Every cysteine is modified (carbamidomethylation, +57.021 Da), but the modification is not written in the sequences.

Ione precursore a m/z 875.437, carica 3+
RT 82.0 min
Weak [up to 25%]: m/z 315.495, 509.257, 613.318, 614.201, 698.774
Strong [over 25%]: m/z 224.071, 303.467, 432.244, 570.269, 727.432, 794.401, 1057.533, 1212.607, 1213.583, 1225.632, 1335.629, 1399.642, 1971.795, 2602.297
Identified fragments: y4 = 432.244 | y7 = 727.432 | y11 = 1057.533 | y13 = 1225.632 | y13++ = 613.318 | b10++ = 570.269 | b12 = 1399.642
Match: EQHTSIISQDLM(ox)PADSGAPVVPSTK, 0.60
Observed mass: 2623.289 Da

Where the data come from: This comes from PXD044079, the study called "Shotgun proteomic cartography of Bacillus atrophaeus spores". Sample source (organism): Bacillus atrophaeus ATCC 9372. Sample conditions: strain: ATCC 9372; material: spores; extract: SDS-PAGE single band, trypsin digest. Peptides were generated by digestion with trypsin. The mass spectrometer used for acquisition was Q Exactive HF.